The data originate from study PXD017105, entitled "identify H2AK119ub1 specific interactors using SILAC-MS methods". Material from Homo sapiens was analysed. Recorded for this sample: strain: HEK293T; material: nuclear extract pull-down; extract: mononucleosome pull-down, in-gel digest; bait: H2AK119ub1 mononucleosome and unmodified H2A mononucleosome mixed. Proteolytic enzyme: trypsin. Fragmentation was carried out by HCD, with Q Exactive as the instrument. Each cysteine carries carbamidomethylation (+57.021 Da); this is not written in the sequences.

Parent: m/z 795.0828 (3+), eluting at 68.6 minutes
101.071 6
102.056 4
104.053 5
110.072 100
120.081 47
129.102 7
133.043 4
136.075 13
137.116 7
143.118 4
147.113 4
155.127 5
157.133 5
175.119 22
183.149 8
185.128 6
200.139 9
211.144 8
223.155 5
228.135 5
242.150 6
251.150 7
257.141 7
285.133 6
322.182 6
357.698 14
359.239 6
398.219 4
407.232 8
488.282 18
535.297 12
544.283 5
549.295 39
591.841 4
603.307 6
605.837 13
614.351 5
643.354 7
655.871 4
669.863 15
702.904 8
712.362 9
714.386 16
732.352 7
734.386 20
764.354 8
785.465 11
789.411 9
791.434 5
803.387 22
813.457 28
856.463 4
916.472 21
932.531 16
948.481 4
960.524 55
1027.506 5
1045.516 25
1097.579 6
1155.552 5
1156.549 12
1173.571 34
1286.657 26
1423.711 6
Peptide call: RTSAQVAVFHLQEIAEDELAR
Confidence: 99%
Modifications: none; Chemical formula: C103H167N31O34; Error: -1.1 ppm; Backbone bonds with an ion: 15 of 20; Protein: Zinc finger protein 512B (ZNF512B, Q96KM6); Location: 684-704; Taxon: Homo sapiens; Measured neutral mass: 2382.227 Da; Residues whose order the peaks leave open: R1-Q5, L19-A20
Ions assigned: y(1) 175.119, y(3) 359.239, y(4) 488.282, y(5) 603.307, y(6) 732.352, y(7) 803.387, y(8) 916.472, y(9) 1045.516, y(10) 1173.571, y(11) 1286.657, y(12) 1423.711, y(12)++ 712.362, b(5) 544.283, b(6) 643.354, b(6)++ 322.182, b(7) 714.386, b(7)++ 357.698, b(8) 813.457, b(8)++ 407.232, b(9) 960.524, b(10) 1097.579, b(10)++ 549.295, b(11)++ 605.837, b(12)++ 669.863, b(13)++ 734.386, b(17)++ 948.481, y(9)-H2O 1027.506, y(10)-H2O 1155.552, y(10)-NH3 1156.549, a(8) 785.465, a(9) 932.531, p-NH3+++ 789.411, internal IA-CO 157.133, internal IA 185.128, internal QV-CO 200.139, internal HL-CO 223.155, internal QV 228.135, internal LQ 242.150, internal HL 251.150, internal FH-CO 257.141, internal FH 285.133, internal FHL 398.219, Imm-Q 101.071, Imm-E 102.056, Imm-H 110.072, Imm-F 120.081